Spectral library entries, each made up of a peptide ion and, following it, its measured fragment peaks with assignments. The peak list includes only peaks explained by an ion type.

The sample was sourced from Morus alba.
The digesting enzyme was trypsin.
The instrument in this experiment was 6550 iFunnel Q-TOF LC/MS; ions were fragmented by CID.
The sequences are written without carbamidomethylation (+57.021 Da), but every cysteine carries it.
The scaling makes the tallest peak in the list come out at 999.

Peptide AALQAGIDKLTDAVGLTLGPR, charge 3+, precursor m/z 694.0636
70.064 170 imm(P)
72.080 78 imm(V)
84.082 133 imm(K-NH3)
86.096 999 imm(L/I)
242.147 64 int LQ
256.163 182 b_3
272.170 75 y_2
311.180 88 y_3-H2O
329.190 127 y_3
541.806 153 b_11²⁺
543.326 218 y_5
599.326 107 b_12²⁺
625.374 59 b_7
634.845 258 b_13²⁺
656.402 164 y_6
684.371 210 b_14²⁺
688.053 53 precursor-H2O³⁺
713.430 428 y_7
804.444 59 y_16-H2O²⁺
810.960 56 b_17-H2O²⁺
813.465 127 y_16²⁺
848.983 155 y_17²⁺
868.487 54 b_9
876.490 69 b_18²⁺
913.013 111 y_18²⁺
981.569 58 b_10
1099.615 91 y_11
Match confidence: 99%

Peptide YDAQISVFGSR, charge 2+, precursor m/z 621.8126
72.079 146 imm(V)
86.095 172 imm(L/I)
136.076 272 imm(Y)
251.105 322 a_2
279.096 397 b_2
313.184 147 int AQI
319.170 509 y_3
350.131 167 b_3
383.212 185 y_7²⁺
563.281 129 a_5
574.244 180 b_5-NH3
591.264 185 b_5
613.305 329 precursor-NH3²⁺
652.340 999 y_6
660.296 154 b_6-H2O
765.418 608 y_7
876.470 132 y_8-NH3
893.479 136 y_8
Match confidence: 99%

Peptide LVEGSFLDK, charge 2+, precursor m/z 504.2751
72.080 239 imm(V)
84.043 34 imm(E-H2O)
84.081 90 imm(K-NH3)
86.096 599 imm(L/I)
129.101 85 y_1-H2O
145.059 54 int GS
147.110 53 y_1
185.164 956 a_2
213.159 999 b_2
229.117 29 int VE
262.138 100 y_2
314.202 55 a_3
324.187 25 b_3-H2O
342.203 115 b_3
375.223 50 y_3
495.268 54 precursor-H2O²⁺
522.289 42 y_4
609.320 66 y_5
666.346 209 y_6
777.378 96 y_7-H2O
795.387 873 y_7
894.453 112 y_8
Match confidence: 99%